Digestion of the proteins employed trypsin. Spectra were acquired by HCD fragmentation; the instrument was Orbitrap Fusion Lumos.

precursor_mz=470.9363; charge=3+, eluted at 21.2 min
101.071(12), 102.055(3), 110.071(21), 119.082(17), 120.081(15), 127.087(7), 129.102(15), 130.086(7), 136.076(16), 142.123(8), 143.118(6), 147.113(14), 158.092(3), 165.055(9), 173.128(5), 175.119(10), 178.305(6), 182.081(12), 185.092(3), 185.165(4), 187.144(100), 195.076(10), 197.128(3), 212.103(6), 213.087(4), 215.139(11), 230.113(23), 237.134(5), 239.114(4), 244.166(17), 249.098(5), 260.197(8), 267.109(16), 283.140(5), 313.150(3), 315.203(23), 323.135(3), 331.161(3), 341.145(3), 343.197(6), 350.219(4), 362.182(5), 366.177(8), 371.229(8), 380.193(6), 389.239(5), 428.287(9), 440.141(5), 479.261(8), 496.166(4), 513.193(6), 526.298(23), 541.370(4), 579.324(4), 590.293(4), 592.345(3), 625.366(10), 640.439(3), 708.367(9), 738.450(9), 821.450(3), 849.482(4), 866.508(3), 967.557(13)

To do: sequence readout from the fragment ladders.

The precursor at m/z 470.9363 with charge 3+ has a neutral mass of 1409.787 Da.

Starting from water plus a proton (19.018), the y series reads from the C-terminus:
y1 147.113: +128.095 = K
y2 260.197: +113.084 = L/I
y3 389.239: +129.042 = E
y4 526.298: +137.059 = H
y5 625.366: +99.068 = V
y6 738.450: +113.084 = L/I
y7 866.508: +128.058 = Q
y8 967.557: +101.049 = T
MH+ - last y ion: 443.24 = an unread stretch

These steps get as far as [gap 443.24]TQLVHELK, leaving the gaps open. L stands for leucine or isoleucine, which have the same mass.

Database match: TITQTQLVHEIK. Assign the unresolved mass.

Gap 443.24 -> TITQ (443.238)
Calculated mass 1409.788 Da; observed 1409.787 Da.

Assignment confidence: almost certain
Fragment annotation: y1 = 147.113, y2 = 260.197, y3 = 389.239, y4 = 526.298, y5 = 625.366, y6 = 738.450, y7 = 866.508, y8 = 967.557, b2 = 215.139, y1-H2O = 129.102, y1-NH3 = 130.086, y3-H2O = 371.229, y7-NH3 = 849.482, b2-H2O = 197.128, a2 = 187.144, int TQT-H2O = 313.150, int TQT = 331.161, int ITQ = 343.197, int LVH = 350.219, int HEI-H2O = 362.182, int VHE = 366.177, int HEI = 380.193, int LVHE = 479.261, imm. Q = 101.071, imm. E = 102.055, imm. H = 110.071